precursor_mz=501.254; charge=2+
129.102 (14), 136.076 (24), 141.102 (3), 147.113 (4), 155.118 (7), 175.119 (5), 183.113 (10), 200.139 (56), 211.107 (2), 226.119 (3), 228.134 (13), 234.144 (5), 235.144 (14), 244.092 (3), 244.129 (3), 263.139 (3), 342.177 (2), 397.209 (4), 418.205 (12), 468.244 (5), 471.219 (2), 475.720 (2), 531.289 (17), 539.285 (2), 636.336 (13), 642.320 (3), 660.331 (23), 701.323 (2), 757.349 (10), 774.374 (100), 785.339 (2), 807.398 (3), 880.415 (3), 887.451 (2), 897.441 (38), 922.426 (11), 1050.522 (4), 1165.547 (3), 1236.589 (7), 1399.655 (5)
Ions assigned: 175.119 y1 +R, 418.205 y3 +NE, 531.289 y4 +I, 660.331 y5 +E, 774.374 y6 +N, 887.451 y7 +L, 228.134 b2 +NL, 342.177 b3 +N, 471.219 b4 +E, 642.320 y5-H2O, 757.349 y6-NH3, 211.107 b2-NH3, 200.139 a2, 244.092 NE internal
Peptide call: NLNEINER (firm)
Molecular formula: C40H68N14O16; Theoretical neutral mass: 1000.4938 Da; Bonds covered: 6 of 7; Protein match: Carboxyl-terminal processing protease (SAMN05444388_101511, A0A1M5GQG6); Residues: 160-167; Taxon: Flavobacterium johnsoniae; Order not shown by the fragments: N6-E7

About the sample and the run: Organism: Flavobacterium johnsoniae. Protein digestion was performed with trypsin. Mass spectrometer: Q Exactive Plus. Note that fragments of known charge are reported as if singly charged.